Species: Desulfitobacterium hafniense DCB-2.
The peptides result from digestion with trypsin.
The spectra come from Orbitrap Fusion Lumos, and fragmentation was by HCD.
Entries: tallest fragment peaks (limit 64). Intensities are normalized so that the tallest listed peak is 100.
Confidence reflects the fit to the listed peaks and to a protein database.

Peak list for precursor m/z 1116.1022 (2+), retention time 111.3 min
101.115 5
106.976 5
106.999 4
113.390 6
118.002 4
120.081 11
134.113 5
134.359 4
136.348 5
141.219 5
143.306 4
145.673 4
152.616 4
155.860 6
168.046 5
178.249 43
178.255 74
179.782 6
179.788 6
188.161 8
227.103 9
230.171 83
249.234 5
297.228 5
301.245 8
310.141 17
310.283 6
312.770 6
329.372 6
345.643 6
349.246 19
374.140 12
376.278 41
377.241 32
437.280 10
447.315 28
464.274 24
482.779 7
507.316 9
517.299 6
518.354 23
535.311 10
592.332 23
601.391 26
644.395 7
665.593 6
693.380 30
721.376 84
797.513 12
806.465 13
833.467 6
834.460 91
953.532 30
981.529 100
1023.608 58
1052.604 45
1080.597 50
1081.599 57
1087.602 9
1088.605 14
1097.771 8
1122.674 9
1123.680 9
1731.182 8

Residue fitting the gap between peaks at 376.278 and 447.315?
The gap equals 71.037 and corresponds to alanine (A), which has a residue mass of 71.037.

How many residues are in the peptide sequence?
16 residues in total.

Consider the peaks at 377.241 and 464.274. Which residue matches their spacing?
That is a gap of 87.033, so it matches serine (S) (residue mass 87.032).

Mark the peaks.
m/z 981.529: b7
m/z 834.460: b6
m/z 721.376: b5
m/z 230.171: tag ion
m/z 1081.599: b8 isotope
m/z 1080.597: b8
m/z 1052.604: a8
m/z 376.278: y1
m/z 377.241: b1
m/z 953.532: a7
m/z 693.380: a5
m/z 447.315: y2
m/z 601.391: y4-CH4SO
m/z 464.274: b2
m/z 518.354: y3
m/z 592.332: b4
m/z 349.246: a1
m/z 806.465: a6
m/z 374.140: int. PEM[Oxidation]
m/z 120.081: imm(F)
m/z 535.311: b3
m/z 1087.602: y8-CH4SO
m/z 227.103: int. PE
m/z 507.316: a3
m/z 517.299: b3-H2O

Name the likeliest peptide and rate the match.
[TMT6plex]-FSAGELFVPEM[Oxidation]LM[Oxidation]AAK[TMT6plex]
Estimated probability: 99%

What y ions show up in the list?
y1, y2 and y3.

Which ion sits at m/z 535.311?
m/z 535.311 is b3: the first 3 residues (FSA), charge 1+.

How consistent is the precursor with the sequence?
The theoretical value, m/z 1116.0964, yields a relative error of +5.2 ppm.

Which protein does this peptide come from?
Cobalamin B12-binding domain protein (Dhaf_4611, B8FXL1), residues 51 to 66.